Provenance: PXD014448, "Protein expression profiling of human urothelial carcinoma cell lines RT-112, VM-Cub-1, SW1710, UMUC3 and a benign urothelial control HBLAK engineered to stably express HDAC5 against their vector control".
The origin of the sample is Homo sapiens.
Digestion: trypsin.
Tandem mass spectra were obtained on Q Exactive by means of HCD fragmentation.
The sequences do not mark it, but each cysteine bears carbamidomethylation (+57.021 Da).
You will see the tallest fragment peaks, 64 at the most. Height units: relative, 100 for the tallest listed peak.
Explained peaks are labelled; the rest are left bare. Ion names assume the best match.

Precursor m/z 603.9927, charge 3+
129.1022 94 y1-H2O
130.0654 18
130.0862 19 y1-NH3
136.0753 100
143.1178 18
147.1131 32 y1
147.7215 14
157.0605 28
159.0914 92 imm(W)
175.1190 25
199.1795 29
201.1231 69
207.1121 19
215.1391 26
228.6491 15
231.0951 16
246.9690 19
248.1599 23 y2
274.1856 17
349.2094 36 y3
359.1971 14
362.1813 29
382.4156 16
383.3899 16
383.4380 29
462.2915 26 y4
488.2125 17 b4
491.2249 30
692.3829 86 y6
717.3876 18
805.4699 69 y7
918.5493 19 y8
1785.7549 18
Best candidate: SDVWSFGILLTELTTK 99%
Modified residues: none
Elemental formula: C84H132N18O26
Theoretical neutral mass: 1808.9560 Da
Error: +0.1 ppm
Explained intensity: 47%
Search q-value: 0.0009
Taxon: Homo sapiens